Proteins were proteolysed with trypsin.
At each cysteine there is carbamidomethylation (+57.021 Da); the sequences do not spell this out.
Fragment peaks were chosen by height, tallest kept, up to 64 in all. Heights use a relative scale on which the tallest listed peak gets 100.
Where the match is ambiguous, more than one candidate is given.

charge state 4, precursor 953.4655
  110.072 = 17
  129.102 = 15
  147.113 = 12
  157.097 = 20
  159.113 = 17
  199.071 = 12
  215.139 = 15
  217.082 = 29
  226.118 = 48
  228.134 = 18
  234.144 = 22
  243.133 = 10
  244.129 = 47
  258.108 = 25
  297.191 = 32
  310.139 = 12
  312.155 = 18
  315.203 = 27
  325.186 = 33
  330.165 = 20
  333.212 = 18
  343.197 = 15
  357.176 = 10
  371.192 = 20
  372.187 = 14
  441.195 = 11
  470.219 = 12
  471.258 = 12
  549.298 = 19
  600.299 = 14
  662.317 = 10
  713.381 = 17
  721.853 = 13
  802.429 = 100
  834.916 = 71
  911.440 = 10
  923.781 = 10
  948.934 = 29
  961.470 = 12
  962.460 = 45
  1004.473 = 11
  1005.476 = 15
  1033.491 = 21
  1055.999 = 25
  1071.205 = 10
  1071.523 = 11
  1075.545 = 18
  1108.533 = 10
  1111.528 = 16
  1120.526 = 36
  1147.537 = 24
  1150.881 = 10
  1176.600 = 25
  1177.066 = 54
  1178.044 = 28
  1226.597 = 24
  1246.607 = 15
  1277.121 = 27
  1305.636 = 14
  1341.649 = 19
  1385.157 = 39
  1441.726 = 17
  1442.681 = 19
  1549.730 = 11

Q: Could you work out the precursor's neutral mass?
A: M = (m/z − 1.00728) × 4 = 3809.833 Da.

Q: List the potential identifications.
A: VGSVQELSELSETVLETLHDAMHETLCPGVTDVSK
P(correct): 99%

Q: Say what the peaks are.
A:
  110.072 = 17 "immonium H"
  129.102 = 15 "a2"
  147.113 = 12 "y1"
  157.097 = 20 "b2"
  159.113 = 17 "?"
  199.071 = 12 "int. SE-H2O"
  215.139 = 15 "int. TL"
  217.082 = 29 "int. SE"
  226.118 = 48 "b3-H2O"
  228.134 = 18 "int. VQ"
  234.144 = 22 "y2"
  243.133 = 10 "int. EL"
  244.129 = 47 "b3"
  258.108 = 25 "int. QE"
  297.191 = 32 "?"
  310.139 = 12 "?"
  312.155 = 18 "int. ELS-H2O"
  315.203 = 27 "y3-H2O"
  325.186 = 33 "b4-H2O"
  330.165 = 20 "int. ELS"
  333.212 = 18 "y3"
  343.197 = 15 "b4"
  357.176 = 10 "int. VQE"
  371.192 = 20 "int. QEL"
  372.187 = 14 "int. GSVQ"
  441.195 = 11 "?"
  470.219 = 12 "?"
  471.258 = 12 "b5"
  549.298 = 19 "?"
  600.299 = 14 "b6"
  662.317 = 10 "?"
  713.381 = 17 "b7"
  721.853 = 13 "y13++"
  802.429 = 100 "y8"
  834.916 = 71 "?"
  911.440 = 10 "b9-H2O"
  923.781 = 10 "y25+++"
  948.934 = 29 "y17++"
  961.470 = 12 "y26+++"
  962.460 = 45 "y9"
  1004.473 = 11 "y27+++"
  1005.476 = 15 "y18++"
  1033.491 = 21 "y28+++"
  1055.999 = 25 "y19++"
  1071.205 = 10 "?"
  1071.523 = 11 "?"
  1075.545 = 18 "y10"
  1108.533 = 10 "?"
  1111.528 = 16 "y20-H2O++"
  1120.526 = 36 "y20++"
  1147.537 = 24 "?"
  1150.881 = 10 "?"
  1176.600 = 25 "y11"
  1177.066 = 54 "y21++"
  1178.044 = 28 "?"
  1226.597 = 24 "y22++"
  1246.607 = 15 "?"
  1277.121 = 27 "y23++"
  1305.636 = 14 "y12"
  1341.649 = 19 "y24++"
  1385.157 = 39 "y25++"
  1441.726 = 17 "?"
  1442.681 = 19 "y13"
  1549.730 = 11 "y28++"

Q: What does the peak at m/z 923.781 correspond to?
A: m/z: 923.781 | Ion: y25+++ | Description: the last 25 residues (SETVLETLHDAMHETLCPGVTDVSK), charge 3+